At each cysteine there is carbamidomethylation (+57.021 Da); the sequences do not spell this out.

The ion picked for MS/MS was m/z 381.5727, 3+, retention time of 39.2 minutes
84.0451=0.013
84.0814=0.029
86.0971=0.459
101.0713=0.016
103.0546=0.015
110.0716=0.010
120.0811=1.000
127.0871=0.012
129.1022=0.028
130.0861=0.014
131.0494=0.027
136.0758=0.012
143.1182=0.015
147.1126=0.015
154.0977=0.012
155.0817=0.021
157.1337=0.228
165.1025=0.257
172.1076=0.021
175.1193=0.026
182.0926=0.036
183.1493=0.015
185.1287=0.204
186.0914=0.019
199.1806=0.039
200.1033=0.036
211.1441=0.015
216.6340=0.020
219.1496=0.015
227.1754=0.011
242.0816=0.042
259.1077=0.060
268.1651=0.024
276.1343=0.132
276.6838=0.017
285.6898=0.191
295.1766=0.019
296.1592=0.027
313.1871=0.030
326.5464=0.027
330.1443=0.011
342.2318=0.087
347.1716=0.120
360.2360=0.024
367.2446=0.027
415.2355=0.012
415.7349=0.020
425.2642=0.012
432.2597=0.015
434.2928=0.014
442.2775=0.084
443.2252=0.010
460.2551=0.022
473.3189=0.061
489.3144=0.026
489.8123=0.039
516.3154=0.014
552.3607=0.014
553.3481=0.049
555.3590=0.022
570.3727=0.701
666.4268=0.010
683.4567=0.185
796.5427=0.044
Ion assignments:
147.1126 y1 +K
360.2360 y3 +RG
473.3189 y4 +L
570.3727 y5 +P
285.6898 y5++
683.4567 y6 +L
342.2318 y6++
796.5427 y7 +I
434.2928 y8++ +A
276.1343 b2 +FQ
347.1716 b3 +A
460.2551 b4 +I
129.1022 y1-H2O
130.0861 y1-NH3
172.1076 y3-NH3++
553.3481 y5-NH3
666.4268 y6-NH3
489.8123 y9-NH3++
259.1077 b2-NH3
330.1443 b3-NH3
443.2252 b4-NH3
432.2597 a4
157.1337 internal AI-CO
183.1493 internal LP-CO
185.1287 internal AI
199.1806 internal IL-CO
200.1033 internal QA
211.1441 internal LP
227.1754 internal IL
313.1871 internal QAI
367.2446 internal PLR
84.0451 imm Q-NH3
84.0814 imm K-NH3
86.0971 imm L/I
101.0713 imm Q
120.0811 imm F
Candidate: FQAILPLRGK
Probability: 0.99
Molecular formula: C54H91N15O12 | Theoretical neutral mass: 1141.6972 Da | Bond coverage: 7 of 9 | Source protein: DNA gyrase subunit B (gyrB, Q0RUP2) | Order not shown by the fragments: F1-Q2, R8-G9

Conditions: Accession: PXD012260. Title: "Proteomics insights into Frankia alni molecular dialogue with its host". Sampled organism(s): Frankia alni ACN14a. Proteins were cut into peptides with trypsin. Measurements were performed with Q Exactive as the instrument.